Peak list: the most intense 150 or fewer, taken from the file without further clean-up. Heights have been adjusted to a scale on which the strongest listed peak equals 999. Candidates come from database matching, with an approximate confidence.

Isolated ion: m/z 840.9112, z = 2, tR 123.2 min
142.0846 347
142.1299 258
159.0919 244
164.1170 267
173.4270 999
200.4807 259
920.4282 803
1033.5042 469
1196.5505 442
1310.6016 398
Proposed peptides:
* AIWNYIHC[+57.0215]MFGIR | 90%
Mods: carbamidomethylation on C8; Formula: C78H113N21O17S2; Mass error: +0.8 ppm; Matched intensity: 53%; Cleavages seen: 4 of 12; Protein match: Sestrin-1 (SESN1, Q9Y6P5); Residues: 404-416; Neutral mass: 1679.808 Da; Order not shown by the fragments: A1-W3, H7-R13
Peak labels:
| m/z | ion |
|---|---|
| 920.43 | y7 |
| 1033.50 | y8 |
| 1196.55 | y9 |
| 1310.60 | y10 |
| 159.09 | imm(W) |

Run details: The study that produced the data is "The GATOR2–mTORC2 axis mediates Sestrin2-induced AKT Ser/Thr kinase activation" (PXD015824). The origin of the sample is Homo sapiens. Sample details: strain: HepG2; material: cell lysate; extract: anti-Flag pull-down; time: 24 h after adenovirus. The protein sample was treated with trypsin for digestion. Precursors were fragmented using HCD; instrument: Orbitrap Fusion.